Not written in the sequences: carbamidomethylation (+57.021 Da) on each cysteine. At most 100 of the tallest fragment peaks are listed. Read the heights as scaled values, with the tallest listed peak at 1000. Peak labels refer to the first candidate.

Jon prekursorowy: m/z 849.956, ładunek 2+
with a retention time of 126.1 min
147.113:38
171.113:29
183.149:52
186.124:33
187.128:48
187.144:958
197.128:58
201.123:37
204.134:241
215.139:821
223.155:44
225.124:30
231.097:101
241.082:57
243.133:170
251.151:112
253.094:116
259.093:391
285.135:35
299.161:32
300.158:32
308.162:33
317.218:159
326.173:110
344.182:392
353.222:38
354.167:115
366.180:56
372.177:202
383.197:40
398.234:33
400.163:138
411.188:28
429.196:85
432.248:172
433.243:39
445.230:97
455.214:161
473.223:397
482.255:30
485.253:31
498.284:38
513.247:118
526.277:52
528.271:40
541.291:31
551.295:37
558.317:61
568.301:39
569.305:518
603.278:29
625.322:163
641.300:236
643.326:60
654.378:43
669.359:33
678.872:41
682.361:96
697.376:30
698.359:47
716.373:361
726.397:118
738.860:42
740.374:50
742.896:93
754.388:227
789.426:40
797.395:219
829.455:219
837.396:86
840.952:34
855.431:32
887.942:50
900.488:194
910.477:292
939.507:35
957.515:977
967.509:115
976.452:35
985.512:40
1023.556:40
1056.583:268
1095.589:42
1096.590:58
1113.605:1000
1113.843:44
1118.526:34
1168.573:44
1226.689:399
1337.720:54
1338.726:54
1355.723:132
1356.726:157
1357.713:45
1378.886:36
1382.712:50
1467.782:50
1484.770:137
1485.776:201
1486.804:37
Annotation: [(1113.605, "y11"), (957.515, "y9"), (187.144, "a2"), (215.139, "b2"), (569.305, "y5"), (1226.689, "y12"), (473.223, "b4"), (344.182, "b3"), (259.093, "internal EE"), (716.373, "y6"), (1056.583, "y10"), (204.134, "y2"), (829.455, "y7"), (372.177, "internal LEE"), (1485.776, "y14 13C"), (900.488, "y8"), (432.248, "y4"), (243.133, "internal LE"), (625.322, "b6-18"), (455.214, "b4-18"), (317.218, "y3"), (1356.726, "y13 13C"), (400.163, "internal FHD"), (1484.770, "y14"), (1355.723, "y13"), (513.247, "internal LFHD"), (253.094, "internal HD"), (354.167, "internal LEE-18"), (326.173, "b3-18"), (231.097, "internal EE-28"), (445.230, "a4"), (742.896, "y14(2+)"), (429.196, "internal EELG"), (643.326, "b6"), (197.128, "b2-18"), (241.082, "internal EE-18"), (1338.726, "y13-18 13C"), (1337.720, "y13-18"), (698.359, "y6-18"), (1095.589, "y11-18"), (568.301, "b5-18"), (147.113, "y1"), (551.295, "y5-18"), (285.135, "internal FH"), (939.507, "y9-18"), (840.952, "parent-18(2+)"), (186.124, "y2-18"), (669.359, "y13-18(2+)"), (225.124, "internal LE-18"), (171.113, "internal LG")]
Suggested sequence: TLEELGVGALFHDIGK
ID confidence: almost certain
Not ruled out: nothing close
Calculated monoisotopic mass: 1697.8988 Da
Matched intensity: 77%
Stretches of unproven order: T1-L2

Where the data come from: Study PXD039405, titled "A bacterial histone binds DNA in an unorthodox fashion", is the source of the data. Recorded for this sample: organism: Bdellovibrio bacteriovorus; material: cells; extract: whole cell extract; method: Q Exactive, HCD, 120 min gradient. Protein cleavage by trypsin. For these spectra the fragmentation method was HCD.